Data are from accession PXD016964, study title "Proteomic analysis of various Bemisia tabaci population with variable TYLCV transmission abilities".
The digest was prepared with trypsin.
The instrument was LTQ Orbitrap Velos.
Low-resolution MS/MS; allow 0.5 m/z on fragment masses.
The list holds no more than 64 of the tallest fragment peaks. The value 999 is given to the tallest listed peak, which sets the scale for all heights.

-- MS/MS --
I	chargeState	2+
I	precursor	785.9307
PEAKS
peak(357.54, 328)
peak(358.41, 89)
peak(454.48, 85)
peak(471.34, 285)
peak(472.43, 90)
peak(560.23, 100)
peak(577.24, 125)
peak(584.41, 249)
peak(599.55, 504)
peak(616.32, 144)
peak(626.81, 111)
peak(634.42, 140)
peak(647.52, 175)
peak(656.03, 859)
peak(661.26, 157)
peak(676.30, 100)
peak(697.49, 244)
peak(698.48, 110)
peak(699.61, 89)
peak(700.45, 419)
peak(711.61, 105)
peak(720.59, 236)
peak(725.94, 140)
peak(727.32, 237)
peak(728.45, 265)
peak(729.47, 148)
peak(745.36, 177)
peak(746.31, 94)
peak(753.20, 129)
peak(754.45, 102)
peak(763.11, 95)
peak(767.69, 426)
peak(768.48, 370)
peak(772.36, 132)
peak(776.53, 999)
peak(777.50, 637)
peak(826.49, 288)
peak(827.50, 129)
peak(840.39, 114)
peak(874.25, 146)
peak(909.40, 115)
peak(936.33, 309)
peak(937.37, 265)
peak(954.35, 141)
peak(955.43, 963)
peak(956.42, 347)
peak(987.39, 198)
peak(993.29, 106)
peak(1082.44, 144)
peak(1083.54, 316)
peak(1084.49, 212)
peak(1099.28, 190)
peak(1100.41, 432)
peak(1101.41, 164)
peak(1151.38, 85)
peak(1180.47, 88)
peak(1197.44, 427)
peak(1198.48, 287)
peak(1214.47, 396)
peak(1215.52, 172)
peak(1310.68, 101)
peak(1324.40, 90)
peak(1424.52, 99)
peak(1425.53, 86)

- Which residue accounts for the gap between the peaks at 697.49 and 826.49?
  The match is glutamate (E): gap 129.00, residue mass 129.04.

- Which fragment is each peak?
  y4 (471.34), y4+i (472.43), y5 (584.41), y10²⁺ (599.55), b5 (616.32), y11²⁺ (656.03), y6 (697.49), y6+i (698.48), y12²⁺ (720.59), b6-H2O (727.32), b6 (745.36), b6+i (746.31), prec-H2O²⁺ (776.53), y7 (826.49), y7+i (827.50), b7 (874.25), y8 (955.43), y8+i (956.42), b8 (987.39), b9-H2O (1082.44), y9 (1083.54), y9+i (1084.49), b9 (1100.41), b9+i (1101.41), y10 (1197.44), y10+i (1198.48), b10 (1214.47), b10+i (1215.52), y11 (1310.68), b12 (1424.52), b12+i (1425.53)

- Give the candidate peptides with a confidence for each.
  MEINKEEILNPIK (confidence 0.99)

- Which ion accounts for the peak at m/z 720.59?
  The annotation at m/z 720.59 is y12²⁺, which stands for the last 12 residues (EINKEEILNPIK), charge 2+.

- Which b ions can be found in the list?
  b5, b6, b7, b8, b9, b10 and b12.

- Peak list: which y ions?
  y4, y5, y6, y7, y8, y9, y10, y11 and y12.